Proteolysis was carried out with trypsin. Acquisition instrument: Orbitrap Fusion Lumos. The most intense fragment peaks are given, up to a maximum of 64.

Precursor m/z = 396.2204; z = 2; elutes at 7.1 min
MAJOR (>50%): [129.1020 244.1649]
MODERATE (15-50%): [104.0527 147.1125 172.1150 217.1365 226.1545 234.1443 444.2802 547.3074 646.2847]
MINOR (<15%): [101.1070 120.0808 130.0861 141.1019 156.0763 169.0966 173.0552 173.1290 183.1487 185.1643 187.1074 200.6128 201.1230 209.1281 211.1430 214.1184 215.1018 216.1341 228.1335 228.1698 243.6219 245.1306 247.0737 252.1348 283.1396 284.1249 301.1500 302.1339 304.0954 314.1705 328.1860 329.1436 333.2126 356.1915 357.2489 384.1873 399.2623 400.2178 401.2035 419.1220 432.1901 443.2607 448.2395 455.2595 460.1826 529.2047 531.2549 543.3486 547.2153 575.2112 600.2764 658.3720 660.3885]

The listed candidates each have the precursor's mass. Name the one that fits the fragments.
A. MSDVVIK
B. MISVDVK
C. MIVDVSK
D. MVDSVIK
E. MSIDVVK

C, MIVDVSK.

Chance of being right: 99%
Fragment annotation:
ion	m/z
y1-H2O	129.10
a2	217.14
y2	234.14
immonium M	104.05
y5	547.31
y1	147.11
y3	333.21
y4	448.24
y1-NH3	130.09
y6	660.39
int(IVD)	328.19
y2-H2O	216.13
int(DVS)	302.13
b2	245.13
int(DVS-H2O)	284.12
immonium K	101.11
int(VDV)	314.17
int(VDVS)	401.20